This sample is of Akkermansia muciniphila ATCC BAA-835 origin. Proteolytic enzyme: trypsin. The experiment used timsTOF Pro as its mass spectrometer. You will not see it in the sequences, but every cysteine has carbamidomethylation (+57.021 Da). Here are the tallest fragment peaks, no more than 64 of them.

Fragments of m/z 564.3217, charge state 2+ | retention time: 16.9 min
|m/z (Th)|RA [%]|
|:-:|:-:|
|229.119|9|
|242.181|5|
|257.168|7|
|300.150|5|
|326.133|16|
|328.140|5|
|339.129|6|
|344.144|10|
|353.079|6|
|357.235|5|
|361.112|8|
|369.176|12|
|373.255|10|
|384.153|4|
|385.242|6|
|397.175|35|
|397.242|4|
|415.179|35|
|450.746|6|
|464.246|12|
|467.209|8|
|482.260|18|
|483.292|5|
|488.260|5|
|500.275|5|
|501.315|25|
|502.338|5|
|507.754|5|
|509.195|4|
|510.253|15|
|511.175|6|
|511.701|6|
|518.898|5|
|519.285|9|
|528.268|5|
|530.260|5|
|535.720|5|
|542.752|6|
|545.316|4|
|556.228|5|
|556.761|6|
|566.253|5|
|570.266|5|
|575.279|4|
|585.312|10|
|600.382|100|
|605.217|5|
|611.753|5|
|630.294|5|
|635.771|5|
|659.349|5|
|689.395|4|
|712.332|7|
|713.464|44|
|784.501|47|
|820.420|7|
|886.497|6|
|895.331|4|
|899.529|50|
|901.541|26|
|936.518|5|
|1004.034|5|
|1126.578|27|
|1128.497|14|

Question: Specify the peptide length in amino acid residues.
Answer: 10 residues in total.

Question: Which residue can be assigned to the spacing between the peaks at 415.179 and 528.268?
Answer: The step is 113.089; leucine or isoleucine (L/I) has residue mass 113.084 and matches it.

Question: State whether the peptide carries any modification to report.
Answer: No, there is none to report.

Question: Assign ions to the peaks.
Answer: y_3 373.255, y_4 501.315, y_5 600.382, y_6 713.464, y_6^2 357.235, y_7 784.501, y_8 899.529, b_2 229.119, b_3 344.144, b_4 415.179, b_5 528.268, b_3-H2O 326.133, b_4-H2O 397.175, b_5-H2O 510.253

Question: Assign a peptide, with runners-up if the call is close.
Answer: {"EVDAIVQVVR": "99%"}

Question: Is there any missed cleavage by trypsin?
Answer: No.

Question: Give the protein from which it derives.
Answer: Ribosome-binding ATPase YchF (ychF, B2UNH1), residues 96 to 105.

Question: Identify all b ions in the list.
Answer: b2, b3, b4 and b5.

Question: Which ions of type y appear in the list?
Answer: y3, y4, y5, y6, y7 and y8.